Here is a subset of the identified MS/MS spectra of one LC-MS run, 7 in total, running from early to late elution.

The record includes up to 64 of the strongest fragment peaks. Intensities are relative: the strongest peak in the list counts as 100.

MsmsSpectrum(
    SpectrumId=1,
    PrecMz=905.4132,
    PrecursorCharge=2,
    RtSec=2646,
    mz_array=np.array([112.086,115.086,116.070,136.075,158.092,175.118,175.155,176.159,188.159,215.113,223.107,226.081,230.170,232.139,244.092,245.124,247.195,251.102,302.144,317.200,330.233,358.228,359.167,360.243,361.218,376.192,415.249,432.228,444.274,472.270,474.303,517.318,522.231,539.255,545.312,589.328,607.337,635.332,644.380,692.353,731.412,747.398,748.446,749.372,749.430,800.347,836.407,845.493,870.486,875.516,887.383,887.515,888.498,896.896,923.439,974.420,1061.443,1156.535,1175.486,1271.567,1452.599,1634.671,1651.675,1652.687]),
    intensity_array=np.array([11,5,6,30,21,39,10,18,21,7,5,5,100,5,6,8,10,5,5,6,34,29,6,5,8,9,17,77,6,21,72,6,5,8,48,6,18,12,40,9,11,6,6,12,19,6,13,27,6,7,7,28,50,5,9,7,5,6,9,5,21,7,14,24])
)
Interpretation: (+229.16)-QGGYGGSSSSSSYGSGR
ID confidence: very strong
Could also be: none in contention
What each peak is: 175.118 y1; 232.139 y2; 376.192 y4; 539.255 y5; 800.347 y8; 887.383 y9; 974.420 y10; 1061.443 y11; 1175.486 y13; 1452.599 y16; 358.228 b1; 415.249 b2; 472.270 b3; 635.332 b4; 692.353 b5; 749.372 b6; 836.407 b7; 923.439 b8; 1271.567 b12; 158.092 y1-NH3; 215.113 y2-NH3; 302.144 y3-NH3; 359.167 y4-NH3; 522.231 y5-NH3; 330.233 a1; 444.274 a3; 607.337 a4; 896.896 p-NH3++; 112.086 immonium R-NH3; 136.075 immonium Y; 230.170 intact tag

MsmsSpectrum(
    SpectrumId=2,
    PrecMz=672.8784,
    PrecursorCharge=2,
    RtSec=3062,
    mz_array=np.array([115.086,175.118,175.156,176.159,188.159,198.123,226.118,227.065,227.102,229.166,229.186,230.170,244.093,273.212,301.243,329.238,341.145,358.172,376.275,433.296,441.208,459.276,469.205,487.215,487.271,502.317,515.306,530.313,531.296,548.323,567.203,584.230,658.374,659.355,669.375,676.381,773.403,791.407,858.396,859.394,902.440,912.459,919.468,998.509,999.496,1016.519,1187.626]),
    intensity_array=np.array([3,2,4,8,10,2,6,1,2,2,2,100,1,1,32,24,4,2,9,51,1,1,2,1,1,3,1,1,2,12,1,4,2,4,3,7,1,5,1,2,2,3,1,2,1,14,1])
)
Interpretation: (+229.16)-VPQN(+0.98)QN(+0.98)GK(+229.16)
ID confidence: very strong
Could also be: none in contention
What each peak is: 376.275 y1; 433.296 y2; 548.323 y3; 676.381 y4; 791.407 y5; 919.468 y6; 1016.519 y7; 329.238 b1; 669.375 b4; 912.459 b6; 530.313 y3-H2O; 531.296 y3-NH3; 658.374 y4-H2O; 659.355 y4-NH3; 902.440 y6-NH3; 999.496 y7-NH3; 301.243 a1; 198.123 int PQ-CO; 226.118 int PQ; 244.093 int QN(+0.98); 341.145 int PQN(+0.98); 469.205 int PQN(+0.98)Q; 584.230 int PQN(+0.98)QN(+0.98); 230.170 intact tag

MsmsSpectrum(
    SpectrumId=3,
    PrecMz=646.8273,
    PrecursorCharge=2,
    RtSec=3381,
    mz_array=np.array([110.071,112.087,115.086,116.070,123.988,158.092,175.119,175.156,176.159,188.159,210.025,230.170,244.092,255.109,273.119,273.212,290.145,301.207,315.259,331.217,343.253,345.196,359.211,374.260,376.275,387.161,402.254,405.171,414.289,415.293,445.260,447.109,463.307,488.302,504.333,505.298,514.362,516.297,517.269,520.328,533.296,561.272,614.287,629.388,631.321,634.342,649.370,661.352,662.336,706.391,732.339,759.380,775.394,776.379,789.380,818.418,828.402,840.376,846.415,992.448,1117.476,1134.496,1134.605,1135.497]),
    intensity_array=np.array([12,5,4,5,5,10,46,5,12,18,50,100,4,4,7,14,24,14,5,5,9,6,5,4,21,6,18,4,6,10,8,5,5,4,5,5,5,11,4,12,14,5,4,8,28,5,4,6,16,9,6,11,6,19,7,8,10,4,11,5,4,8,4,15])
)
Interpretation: (+229.16)-ATMQ(+0.98)NLNDR
ID confidence: strong
Could also be: none in contention
What each peak is: 175.119 y1; 290.145 y2; 517.269 y4; 992.448 y8; 301.207 b1; 402.254 b2; 533.296 b3; 662.336 b4; 776.379 b5; 158.092 y1-NH3; 273.119 y2-NH3; 387.161 y3-NH3; 614.287 y5-NH3; 273.212 a1; 374.260 a2; 505.298 a3; 634.342 a4; 112.087 immonium R-NH3; 230.170 intact tag

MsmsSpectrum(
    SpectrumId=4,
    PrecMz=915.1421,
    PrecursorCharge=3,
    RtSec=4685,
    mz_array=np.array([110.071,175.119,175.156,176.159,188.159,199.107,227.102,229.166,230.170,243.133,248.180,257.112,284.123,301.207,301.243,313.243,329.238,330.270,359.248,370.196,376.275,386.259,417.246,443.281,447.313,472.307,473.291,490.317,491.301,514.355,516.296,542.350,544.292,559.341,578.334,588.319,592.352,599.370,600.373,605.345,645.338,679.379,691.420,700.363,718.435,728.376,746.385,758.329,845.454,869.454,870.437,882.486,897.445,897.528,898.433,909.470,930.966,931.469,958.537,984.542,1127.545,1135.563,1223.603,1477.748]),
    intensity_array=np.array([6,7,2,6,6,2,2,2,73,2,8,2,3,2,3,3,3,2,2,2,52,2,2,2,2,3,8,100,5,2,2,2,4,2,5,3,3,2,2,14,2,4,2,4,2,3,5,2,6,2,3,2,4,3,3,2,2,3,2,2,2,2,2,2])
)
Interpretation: (+229.16)-VGGVGPADTHEPLRPEAEPGELER as its M+2 isotope
ID confidence: strong
Could also be: none in contention
What each peak is: 175.119 y1; 417.246 y3; 700.363 y6; 329.238 b1; 386.259 b2; 443.281 b3; 542.350 b4; 599.370 b5; 882.486 b8; 301.243 a1; 514.355 a4; 110.071 immonium H; 230.170 intact tag; 600.373 b5 M+1

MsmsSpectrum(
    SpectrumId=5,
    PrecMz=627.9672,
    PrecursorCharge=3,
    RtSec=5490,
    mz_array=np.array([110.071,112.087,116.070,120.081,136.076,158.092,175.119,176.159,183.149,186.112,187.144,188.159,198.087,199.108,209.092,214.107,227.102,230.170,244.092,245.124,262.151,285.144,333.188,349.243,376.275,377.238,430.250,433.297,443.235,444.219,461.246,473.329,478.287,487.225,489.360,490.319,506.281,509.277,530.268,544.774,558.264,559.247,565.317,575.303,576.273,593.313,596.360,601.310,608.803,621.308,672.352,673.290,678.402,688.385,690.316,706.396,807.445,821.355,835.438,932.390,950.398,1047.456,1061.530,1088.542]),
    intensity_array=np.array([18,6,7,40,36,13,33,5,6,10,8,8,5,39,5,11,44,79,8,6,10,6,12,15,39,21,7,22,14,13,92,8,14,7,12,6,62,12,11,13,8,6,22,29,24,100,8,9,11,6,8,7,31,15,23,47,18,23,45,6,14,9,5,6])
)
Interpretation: (+229.16)-FESLEPEMNN(+0.98)QASR
ID confidence: very strong
Could also be: none in contention
What each peak is: 175.119 y1; 262.151 y2; 333.188 y3; 461.246 y4; 576.273 y5; 690.316 y6; 821.355 y7; 950.398 y8; 1047.456 y9; 377.238 b1; 506.281 b2; 593.313 b3; 706.396 b4; 835.438 b5; 1061.530 b7; 158.092 y1-NH3; 245.124 y2-NH3; 443.235 y4-H2O; 444.219 y4-NH3; 558.264 y5-H2O; 559.247 y5-NH3; 673.290 y6-NH3; 932.390 y8-H2O; 575.303 b3-H2O; 688.385 b4-H2O; 349.243 a1; 478.287 a2; 565.317 a3; 678.402 a4; 807.445 a5; 199.108 int EP-CO; 209.092 int EP-H2O; 227.102 int EP; 244.092 int N(+0.98)Q; 112.087 immonium R-NH3; 120.081 immonium F; 230.170 intact tag

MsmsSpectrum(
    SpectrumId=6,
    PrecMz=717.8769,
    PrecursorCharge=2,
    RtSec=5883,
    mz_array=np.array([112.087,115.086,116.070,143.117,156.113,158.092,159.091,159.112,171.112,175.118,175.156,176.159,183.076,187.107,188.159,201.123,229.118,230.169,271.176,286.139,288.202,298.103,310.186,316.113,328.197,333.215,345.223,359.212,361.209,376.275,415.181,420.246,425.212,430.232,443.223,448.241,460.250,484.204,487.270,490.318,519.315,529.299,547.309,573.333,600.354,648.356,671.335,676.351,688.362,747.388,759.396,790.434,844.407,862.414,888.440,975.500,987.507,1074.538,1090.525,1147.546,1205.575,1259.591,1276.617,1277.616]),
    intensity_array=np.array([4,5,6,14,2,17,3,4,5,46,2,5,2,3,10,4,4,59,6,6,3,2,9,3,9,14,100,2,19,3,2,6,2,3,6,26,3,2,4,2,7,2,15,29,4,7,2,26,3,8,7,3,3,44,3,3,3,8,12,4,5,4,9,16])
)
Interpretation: (+229.16)-MSVEADIN(+0.98)GLR
ID confidence: very strong
Could also be: none in contention
What each peak is: 175.118 y1; 288.202 y2; 345.223 y3; 460.250 y4; 573.333 y5; 688.362 y6; 759.396 y7; 888.440 y8; 987.507 y9; 1074.538 y10; 361.209 b1; 448.241 b2; 547.309 b3; 676.351 b4; 747.388 b5; 862.414 b6; 975.500 b7; 1090.525 b8; 1147.546 b9; 158.092 y1-NH3; 271.176 y2-NH3; 328.197 y3-NH3; 443.223 y4-NH3; 671.335 y6-NH3; 430.232 b2-H2O; 529.299 b3-H2O; 844.407 b6-H2O; 333.215 a1; 420.246 a2; 519.315 a3; 648.356 a4; 143.117 int GL-CO; 159.112 int SV-CO; 171.112 int GL; 187.107 int SV; 201.123 int VE-CO; 229.118 int VE; 286.139 int IN(+0.98)G; 298.103 int EAD-H2O; 316.113 int EAD; 415.181 int VEAD; 112.087 immonium R-NH3; 230.169 intact tag

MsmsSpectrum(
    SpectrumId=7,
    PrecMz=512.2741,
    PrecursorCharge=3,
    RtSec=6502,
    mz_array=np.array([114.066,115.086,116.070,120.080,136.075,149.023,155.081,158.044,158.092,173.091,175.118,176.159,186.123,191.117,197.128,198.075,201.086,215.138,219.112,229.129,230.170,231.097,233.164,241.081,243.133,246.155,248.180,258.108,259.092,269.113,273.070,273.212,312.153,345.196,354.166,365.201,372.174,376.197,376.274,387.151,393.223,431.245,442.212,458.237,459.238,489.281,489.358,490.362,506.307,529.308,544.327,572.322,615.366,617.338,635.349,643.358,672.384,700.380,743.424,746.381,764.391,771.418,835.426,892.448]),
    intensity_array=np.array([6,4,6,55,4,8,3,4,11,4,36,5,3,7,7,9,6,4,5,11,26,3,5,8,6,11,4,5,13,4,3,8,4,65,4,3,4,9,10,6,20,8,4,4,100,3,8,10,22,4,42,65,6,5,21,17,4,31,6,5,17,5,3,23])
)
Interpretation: (+229.16)-N(+0.98)NLAGAEELFAR
ID confidence: very strong
Could also be: none in contention
What each peak is: 175.118 y1; 246.155 y2; 393.223 y3; 506.307 y4; 635.349 y5; 764.391 y6; 835.426 y7; 892.448 y8; 345.196 b1; 459.238 b2; 572.322 b3; 643.358 b4; 700.380 b5; 771.418 b6; 158.092 y1-NH3; 229.129 y2-NH3; 376.197 y3-NH3; 489.281 y4-NH3; 617.338 y5-H2O; 746.381 y6-H2O; 442.212 b2-NH3; 431.245 a2; 544.327 a3; 615.366 a4; 672.384 a5; 743.424 a6; 173.091 int AE-CO; 191.117 int FA-CO; 201.086 int AE; 215.138 int EL-CO; 219.112 int FA; 231.097 int EE-CO; 241.081 int EE-H2O; 243.133 int EL; 258.108 int GAE; 259.092 int EE; 354.166 int EEL-H2O; 372.174 int EEL; 387.151 int GAEE; 120.080 immonium F; 230.170 intact tag

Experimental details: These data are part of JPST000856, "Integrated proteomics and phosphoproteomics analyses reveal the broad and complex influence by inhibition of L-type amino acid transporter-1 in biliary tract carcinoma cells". Sample source (organism): Homo sapiens. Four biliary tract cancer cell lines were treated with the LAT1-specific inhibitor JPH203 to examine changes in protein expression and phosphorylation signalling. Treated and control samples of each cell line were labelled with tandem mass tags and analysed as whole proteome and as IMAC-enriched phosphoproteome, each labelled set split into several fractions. Recorded for this sample: strain: KKU-213; material: biliary tract cancer cells; extract: whole proteome. Proteolysis was carried out with trypsin. The spectra were recorded on Q Exactive.